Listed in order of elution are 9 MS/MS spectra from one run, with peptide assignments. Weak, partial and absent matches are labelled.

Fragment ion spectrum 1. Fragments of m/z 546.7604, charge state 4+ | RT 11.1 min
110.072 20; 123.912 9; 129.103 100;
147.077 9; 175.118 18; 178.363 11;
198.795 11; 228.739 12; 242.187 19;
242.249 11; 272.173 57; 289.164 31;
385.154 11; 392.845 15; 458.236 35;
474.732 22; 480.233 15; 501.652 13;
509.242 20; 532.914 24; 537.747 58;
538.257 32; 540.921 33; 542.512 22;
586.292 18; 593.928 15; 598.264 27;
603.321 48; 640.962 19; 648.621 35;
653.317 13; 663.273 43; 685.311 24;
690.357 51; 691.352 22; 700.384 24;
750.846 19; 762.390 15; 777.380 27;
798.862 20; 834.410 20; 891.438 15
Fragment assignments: no assignments
ID: not identified

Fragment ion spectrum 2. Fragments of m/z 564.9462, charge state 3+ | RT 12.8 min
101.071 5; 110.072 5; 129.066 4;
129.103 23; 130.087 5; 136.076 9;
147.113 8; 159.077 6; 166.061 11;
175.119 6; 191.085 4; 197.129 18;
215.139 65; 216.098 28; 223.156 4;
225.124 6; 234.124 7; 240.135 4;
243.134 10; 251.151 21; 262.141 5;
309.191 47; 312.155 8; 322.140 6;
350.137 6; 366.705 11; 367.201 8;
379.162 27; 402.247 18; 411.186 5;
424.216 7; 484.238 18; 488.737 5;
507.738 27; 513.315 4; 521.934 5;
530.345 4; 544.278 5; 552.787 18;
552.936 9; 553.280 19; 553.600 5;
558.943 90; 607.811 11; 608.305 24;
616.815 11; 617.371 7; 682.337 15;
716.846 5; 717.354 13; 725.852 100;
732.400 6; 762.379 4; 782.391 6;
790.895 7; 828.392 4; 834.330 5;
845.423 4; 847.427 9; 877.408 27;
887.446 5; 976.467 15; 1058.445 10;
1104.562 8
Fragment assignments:
| m/z | ion |
|---|---|
| 725.852 | y12^2 |
| 558.943 | parent-H2O^3 |
| 215.139 | a2 |
| 309.191 | y5^2 |
| 608.305 | y10-NH3^2 |
| 552.787 | y9^2 |
| 402.247 | y3 |
| 484.238 | y12^3 |
| 682.337 | y11^2 |
| 976.467 | y8 |
| 717.354 | b6 |
| 616.815 | y10^2 |
| 366.705 | y6^2 |
| 607.811 | y10-H2O^2 |
| 1058.445 | b9-H2O |
| 243.134 | b2 |
| 847.427 | y7 |
| 1104.562 | y9 |
| 312.155 | b3-H2O |
| 424.216 | y7^2 |
| 617.371 | y5 |
| 782.391 | y13^2 |
| 732.400 | y6 |
| 175.119 | y1 |
| 225.124 | b2-H2O |
| 521.934 | y13^3 |
| 716.846 | y12-H2O^2 |
| 101.071 | immonium Q |
| 544.278 | y9-NH3^2 |
| 488.737 | y8^2 |
| 530.345 | y4 |
| 828.392 | b7-H2O |
| 513.315 | y4-NH3 |
ID: EISMQKEDDSKNLR, almost certain
Chemical formula: C68H117N21O27S
Calculated mass: 1691.8148 Da
Explained intensity: 64%
Protein: Desmoplakin (Dsp, E9Q557)
Protein positions: 1235-1248
Protein's organism: Mus musculus

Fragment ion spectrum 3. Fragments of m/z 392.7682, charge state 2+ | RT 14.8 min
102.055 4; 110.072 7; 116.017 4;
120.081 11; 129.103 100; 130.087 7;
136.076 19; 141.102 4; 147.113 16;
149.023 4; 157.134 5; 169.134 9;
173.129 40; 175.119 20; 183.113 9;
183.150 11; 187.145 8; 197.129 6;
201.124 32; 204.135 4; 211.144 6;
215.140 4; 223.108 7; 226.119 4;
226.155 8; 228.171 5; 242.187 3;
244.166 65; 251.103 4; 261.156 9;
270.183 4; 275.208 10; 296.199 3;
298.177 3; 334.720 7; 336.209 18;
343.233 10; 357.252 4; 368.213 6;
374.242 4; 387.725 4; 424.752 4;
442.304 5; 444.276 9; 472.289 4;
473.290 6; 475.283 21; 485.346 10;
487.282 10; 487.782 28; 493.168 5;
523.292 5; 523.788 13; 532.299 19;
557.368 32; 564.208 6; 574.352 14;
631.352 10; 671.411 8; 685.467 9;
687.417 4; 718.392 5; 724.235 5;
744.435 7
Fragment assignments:
| m/z | ion |
|---|---|
| 129.103 | y1-H2O |
| 244.166 | y2 |
| 557.368 | y5 |
| 147.113 | y1 |
| 343.233 | y6^2 |
| 685.467 | y6 |
| 444.276 | y4 |
| 226.155 | y2-H2O |
| 334.720 | y6-NH3^2 |
| 130.087 | y1-NH3 |
| 211.144 | b2-NH3 |
| 442.304 | internal KLSL |
| 228.171 | b2 |
| 270.183 | y5-H2O^2 |
| 357.252 | y3 |
| 298.177 | internal SLP |
ID: VKLSLPK, about even; else VKLSIPK, about even
Leucine and isoleucine cannot be told apart here.

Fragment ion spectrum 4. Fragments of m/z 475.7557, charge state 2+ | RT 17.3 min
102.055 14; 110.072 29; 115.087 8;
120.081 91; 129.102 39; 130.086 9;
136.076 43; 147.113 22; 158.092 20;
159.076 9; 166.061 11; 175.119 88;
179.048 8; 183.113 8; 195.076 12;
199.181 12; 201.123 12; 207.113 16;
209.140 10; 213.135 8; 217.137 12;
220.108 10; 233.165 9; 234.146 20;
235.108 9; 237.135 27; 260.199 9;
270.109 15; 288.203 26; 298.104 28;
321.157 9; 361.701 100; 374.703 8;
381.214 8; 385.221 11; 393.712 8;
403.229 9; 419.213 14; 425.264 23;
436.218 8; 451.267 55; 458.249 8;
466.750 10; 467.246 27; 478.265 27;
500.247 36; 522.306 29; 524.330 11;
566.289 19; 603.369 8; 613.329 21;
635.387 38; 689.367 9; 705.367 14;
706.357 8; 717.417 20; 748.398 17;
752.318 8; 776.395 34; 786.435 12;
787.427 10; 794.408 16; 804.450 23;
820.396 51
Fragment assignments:
| m/z | ion |
|---|---|
| 361.701 | y5^2 |
| 175.119 | y1 |
| 451.267 | y3 |
| 136.076 | immonium Y |
| 500.247 | b4 |
| 776.395 | b6 |
| 467.246 | parent-NH3^2 |
| 288.203 | y2 |
| 158.092 | y1-NH3 |
| 566.289 | y4 |
| 748.398 | a6 |
| 705.367 | y5-NH3 |
| 201.123 | a2 |
| 385.221 | b3 |
| 466.750 | parent-H2O^2 |
ID: DLRDYIR, more likely than not; else LDRDYIR, less likely
These differ by one swap of neighbours.

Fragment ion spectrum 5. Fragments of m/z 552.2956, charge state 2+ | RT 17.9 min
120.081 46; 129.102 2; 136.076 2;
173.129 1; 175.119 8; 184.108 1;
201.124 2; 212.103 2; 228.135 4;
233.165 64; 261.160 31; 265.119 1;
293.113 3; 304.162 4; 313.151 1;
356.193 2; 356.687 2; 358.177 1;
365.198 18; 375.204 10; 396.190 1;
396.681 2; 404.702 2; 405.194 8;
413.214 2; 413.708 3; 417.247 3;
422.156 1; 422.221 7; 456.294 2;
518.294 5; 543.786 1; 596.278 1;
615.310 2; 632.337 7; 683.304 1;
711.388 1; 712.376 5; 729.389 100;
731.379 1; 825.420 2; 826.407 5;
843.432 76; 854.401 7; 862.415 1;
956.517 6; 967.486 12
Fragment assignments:
| m/z | ion |
|---|---|
| 729.389 | y6 |
| 843.432 | b7 |
| 120.081 | immonium F |
| 261.160 | y2 |
| 365.198 | y6^2 |
| 375.204 | b3 |
| 422.221 | b7^2 |
| 632.337 | b5 |
| 826.407 | b7-NH3 |
| 518.294 | internal LFEK |
| 712.376 | y6-NH3 |
| 228.135 | b2 |
| 413.708 | b7-NH3^2 |
| 413.214 | b7-H2O^2 |
| 825.420 | b7-H2O |
| 212.103 | internal NP |
| 129.102 | y1-H2O |
| 615.310 | b5-NH3 |
| 356.193 | y6-H2O^2 |
| 356.687 | y6-NH3^2 |
| 543.786 | parent-NH3^2 |
| 184.108 | internal NP-CO |
| 711.388 | y6-H2O |
| 358.177 | b3-NH3 |
ID: NLFEKNPNK, about even

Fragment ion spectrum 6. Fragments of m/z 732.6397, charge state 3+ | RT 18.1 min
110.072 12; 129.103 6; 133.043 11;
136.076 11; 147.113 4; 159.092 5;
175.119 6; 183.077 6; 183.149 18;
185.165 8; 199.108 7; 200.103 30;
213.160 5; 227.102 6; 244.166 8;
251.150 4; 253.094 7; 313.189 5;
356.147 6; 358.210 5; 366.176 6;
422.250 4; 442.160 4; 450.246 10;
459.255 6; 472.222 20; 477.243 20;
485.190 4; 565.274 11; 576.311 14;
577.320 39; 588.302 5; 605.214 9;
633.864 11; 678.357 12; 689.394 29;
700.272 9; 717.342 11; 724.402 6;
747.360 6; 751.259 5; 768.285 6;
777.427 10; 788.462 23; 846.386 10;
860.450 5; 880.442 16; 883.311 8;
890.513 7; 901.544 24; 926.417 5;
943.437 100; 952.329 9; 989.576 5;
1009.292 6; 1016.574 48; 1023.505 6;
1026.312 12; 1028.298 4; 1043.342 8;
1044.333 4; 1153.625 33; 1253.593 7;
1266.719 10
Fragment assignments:
| m/z | ion |
|---|---|
| 943.437 | y8 |
| 472.222 | y8^2 |
| 1026.312 | b8-NH3 |
| 136.076 | immonium Y |
| 133.043 | immonium C(cam) |
| 717.342 | y6 |
| 846.386 | y7 |
| 605.214 | b5 |
| 1043.342 | b8 |
| 883.311 | b7 |
| 244.166 | y2 |
| 459.255 | y4 |
| 129.103 | y1-H2O |
| 356.147 | internal PEE |
| 768.285 | b6 |
| 358.210 | y3 |
| 588.302 | y5 |
| 751.259 | b6-NH3 |
| 926.417 | y8-NH3 |
| 485.190 | internal PEEE |
| 147.113 | y1 |
ID: MMNNNYDC(+57.02)PLPEEETNPK, almost certain
Chemical formula: C90H138N24O34S3
Calculated mass: 2194.8969 Da
Explained intensity: 34%
Protein: Plakophilin-1 (Pkp1, P97350)
Protein positions: 501-518
Protein's organism: Mus musculus

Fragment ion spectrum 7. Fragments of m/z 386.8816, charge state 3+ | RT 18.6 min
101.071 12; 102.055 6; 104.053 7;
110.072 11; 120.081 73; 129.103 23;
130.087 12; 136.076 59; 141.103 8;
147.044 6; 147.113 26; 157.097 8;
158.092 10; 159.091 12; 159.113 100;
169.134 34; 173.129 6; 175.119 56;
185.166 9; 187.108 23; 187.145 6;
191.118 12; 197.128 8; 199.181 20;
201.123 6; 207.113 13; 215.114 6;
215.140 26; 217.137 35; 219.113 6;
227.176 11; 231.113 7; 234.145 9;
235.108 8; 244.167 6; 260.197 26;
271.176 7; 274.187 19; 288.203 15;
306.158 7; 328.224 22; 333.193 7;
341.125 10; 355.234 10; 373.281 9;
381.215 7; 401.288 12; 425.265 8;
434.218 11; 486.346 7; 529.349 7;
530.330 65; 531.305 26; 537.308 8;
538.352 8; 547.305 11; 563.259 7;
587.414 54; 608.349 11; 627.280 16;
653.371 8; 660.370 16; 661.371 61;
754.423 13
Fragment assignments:
| m/z | ion |
|---|---|
| 175.119 | y1 |
| 199.181 | a2 |
| 101.071 | immonium Q |
| 227.176 | b2 |
| 434.218 | y3 |
| 158.092 | y1-NH3 |
| 355.234 | b3 |
| 104.053 | immonium M |
| 306.158 | y2 |
| 563.259 | y4 |
| 102.055 | immonium E |
ID: LLQLQEQMR, highly likely
Chemical formula: C49H87N15O15S
Calculated mass: 1157.6227 Da
Explained intensity: 14%
Protein: Desmoplakin (Dsp, E9Q557)
Protein positions: 154-162
Protein's organism: Mus musculus

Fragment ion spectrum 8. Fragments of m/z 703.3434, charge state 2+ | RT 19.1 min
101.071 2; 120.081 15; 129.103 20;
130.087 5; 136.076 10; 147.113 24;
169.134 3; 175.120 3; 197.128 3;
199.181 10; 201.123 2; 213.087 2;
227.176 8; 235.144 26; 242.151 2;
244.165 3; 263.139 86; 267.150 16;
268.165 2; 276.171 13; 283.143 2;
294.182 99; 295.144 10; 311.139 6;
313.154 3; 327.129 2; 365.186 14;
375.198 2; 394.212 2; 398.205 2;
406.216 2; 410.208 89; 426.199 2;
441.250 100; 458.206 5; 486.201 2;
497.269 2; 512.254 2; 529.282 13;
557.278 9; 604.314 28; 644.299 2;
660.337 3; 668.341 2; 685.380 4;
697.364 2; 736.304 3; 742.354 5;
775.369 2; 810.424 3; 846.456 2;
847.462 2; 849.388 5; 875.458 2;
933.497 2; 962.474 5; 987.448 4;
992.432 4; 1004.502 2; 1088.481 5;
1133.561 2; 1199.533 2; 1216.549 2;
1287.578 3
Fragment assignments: no assignments
ID: not identified

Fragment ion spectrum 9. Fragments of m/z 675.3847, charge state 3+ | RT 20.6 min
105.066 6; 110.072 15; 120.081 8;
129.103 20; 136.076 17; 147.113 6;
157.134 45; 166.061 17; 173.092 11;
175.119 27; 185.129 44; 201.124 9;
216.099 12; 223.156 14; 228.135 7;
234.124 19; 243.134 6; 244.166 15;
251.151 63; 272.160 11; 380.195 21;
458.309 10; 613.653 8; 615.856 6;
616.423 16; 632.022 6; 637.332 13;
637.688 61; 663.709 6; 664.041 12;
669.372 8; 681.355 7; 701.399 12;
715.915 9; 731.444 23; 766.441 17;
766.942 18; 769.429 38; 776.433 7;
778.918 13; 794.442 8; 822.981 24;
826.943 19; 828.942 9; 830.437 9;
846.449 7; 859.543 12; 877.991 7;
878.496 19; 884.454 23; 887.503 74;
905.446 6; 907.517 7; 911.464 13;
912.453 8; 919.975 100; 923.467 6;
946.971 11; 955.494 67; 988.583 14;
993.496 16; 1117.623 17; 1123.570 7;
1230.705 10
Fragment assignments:
| m/z | ion |
|---|---|
| 887.503 | y15^2 |
| 251.151 | b2 |
| 637.688 | y16^3 |
| 175.119 | y1 |
| 822.981 | y14^2 |
| 731.444 | y6 |
| 380.195 | b3 |
| 878.496 | y15-H2O^2 |
| 766.942 | y13^2 isotope |
| 1117.623 | y9 |
| 766.441 | y13^2 |
| 616.423 | y5 |
| 110.072 | immonium H |
| 988.583 | y8 |
| 223.156 | a2 |
| 859.543 | y7 |
| 1230.705 | y10 |
| 715.915 | y12^2 |
| 794.442 | b7 |
| 681.355 | b6 |
| 776.433 | b7-H2O |
| 907.517 | b8 |
| 615.856 | y10^2 |
ID: LHELTSLLEEKDSLIKR, almost certain
Chemical formula: C89H154N24O29
Calculated mass: 2023.1314 Da
Explained intensity: 41%
Protein: Protein POF1B (Pof1b, Q8K4L4)
Protein positions: 501-517
Protein's organism: Mus musculus

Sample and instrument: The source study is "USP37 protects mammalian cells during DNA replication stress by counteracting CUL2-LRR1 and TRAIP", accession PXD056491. Taxonomy: Mus musculus. Cell extracts; TAP-tagged proteins pulled down on IgG-coated magnetic beads; SDS-PAGE on 4-12% gradient gels; each lane cut into 40 slices; GeLC-MS/MS on a Q Exactive. The sample: strain: mouse embryonic stem cells; material: cells; extract: IgG pull-down (TAP tag). Cleaved with trypsin. The instrument in this experiment was Q Exactive.